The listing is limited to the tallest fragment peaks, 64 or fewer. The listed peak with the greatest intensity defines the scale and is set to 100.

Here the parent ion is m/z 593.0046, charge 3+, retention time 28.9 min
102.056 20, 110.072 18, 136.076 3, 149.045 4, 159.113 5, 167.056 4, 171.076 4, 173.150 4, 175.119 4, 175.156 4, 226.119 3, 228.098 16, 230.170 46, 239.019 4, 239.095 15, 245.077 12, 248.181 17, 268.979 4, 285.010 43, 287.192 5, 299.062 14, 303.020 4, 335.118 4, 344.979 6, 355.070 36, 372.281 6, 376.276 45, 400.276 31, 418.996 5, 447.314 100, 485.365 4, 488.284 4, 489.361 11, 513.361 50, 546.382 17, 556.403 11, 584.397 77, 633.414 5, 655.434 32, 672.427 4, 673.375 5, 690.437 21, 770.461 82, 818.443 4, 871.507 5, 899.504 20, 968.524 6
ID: [TMT6plex]-GILAADESTGSVAK[TMT6plex], secure
Modified residues: a TMT 6/10/11-plex tag on the N-terminus and a TMT 6/10/11-plex tag on K14
Precursor error: -6.5 ppm
Matched intensity: 71%
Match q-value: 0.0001
Precursor neutral mass: 1775.992 Da
Order not fixed by the main ion series: S8-T9
Fragment assignments: 102.056 -> E immonium, 230.170 -> tag ion, 245.077 -> int DE, 287.192 -> b1, 372.281 -> a2, 376.276 -> y1, 400.276 -> b2, 447.314 -> y2, 485.365 -> a3, 513.361 -> b3, 546.382 -> y3, 556.403 -> a4, 584.397 -> b4, 633.414 -> y4, 655.434 -> b5, 672.427 -> y5-H2O, 690.437 -> y5, 770.461 -> b6, 871.507 -> a7, 899.504 -> b7, 968.524 -> b8-H2O

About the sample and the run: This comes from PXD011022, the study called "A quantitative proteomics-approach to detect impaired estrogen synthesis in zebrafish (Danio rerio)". The biological source of the sample is Danio rerio. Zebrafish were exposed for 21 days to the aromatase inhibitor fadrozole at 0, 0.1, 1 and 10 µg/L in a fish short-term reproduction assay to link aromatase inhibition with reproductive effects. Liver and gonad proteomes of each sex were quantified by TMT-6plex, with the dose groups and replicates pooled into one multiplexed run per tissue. Recorded for this sample: material: liver; time: 21 days exposure. Cleavage enzyme: trypsin. The instrument in this experiment was Q Exactive.